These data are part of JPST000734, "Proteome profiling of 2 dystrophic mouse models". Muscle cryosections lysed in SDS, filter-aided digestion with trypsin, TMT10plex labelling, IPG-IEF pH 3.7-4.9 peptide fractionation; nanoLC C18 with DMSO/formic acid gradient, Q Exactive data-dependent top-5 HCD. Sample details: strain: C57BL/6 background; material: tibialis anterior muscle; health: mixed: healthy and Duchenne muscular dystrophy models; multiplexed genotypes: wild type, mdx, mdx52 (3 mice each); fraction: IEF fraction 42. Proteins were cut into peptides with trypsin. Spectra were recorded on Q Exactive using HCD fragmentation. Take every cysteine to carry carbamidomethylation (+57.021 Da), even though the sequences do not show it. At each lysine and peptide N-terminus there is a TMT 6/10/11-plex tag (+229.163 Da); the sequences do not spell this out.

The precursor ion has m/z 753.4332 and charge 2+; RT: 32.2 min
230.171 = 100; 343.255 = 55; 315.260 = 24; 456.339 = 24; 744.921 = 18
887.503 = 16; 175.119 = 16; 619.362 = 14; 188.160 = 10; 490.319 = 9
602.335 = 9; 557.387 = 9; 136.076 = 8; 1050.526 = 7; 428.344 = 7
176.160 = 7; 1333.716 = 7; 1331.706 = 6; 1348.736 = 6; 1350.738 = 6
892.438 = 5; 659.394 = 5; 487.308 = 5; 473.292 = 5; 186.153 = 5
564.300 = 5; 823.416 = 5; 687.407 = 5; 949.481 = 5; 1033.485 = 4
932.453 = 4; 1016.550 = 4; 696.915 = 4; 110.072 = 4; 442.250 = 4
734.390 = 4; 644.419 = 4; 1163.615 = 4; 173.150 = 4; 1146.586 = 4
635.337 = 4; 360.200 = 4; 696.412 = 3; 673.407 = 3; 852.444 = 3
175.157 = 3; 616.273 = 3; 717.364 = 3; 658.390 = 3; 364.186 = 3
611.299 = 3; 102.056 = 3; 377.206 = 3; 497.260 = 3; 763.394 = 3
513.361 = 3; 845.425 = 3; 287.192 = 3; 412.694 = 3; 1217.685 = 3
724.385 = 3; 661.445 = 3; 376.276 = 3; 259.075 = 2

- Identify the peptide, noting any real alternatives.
  LITSQDEKN
Assignment confidence: firm, 99%

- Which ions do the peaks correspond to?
  y2	490.319
y3	619.362
y4	734.390
y6	949.481
y7	1050.526
y8	1163.615
b1	343.255
b2	456.339
b3	557.387
b4	644.419
b6	887.503
b7	1016.550
b8^2	687.407
y2-NH3	473.292
y3-NH3	602.335
y4-NH3	717.364
y5-NH3	845.425
y6-NH3	932.453
y8-NH3	1146.586
a1	315.260
a2	428.344
prec-NH3^2	744.921
EK internal	487.308
Imm-E	102.056
tag ion	230.171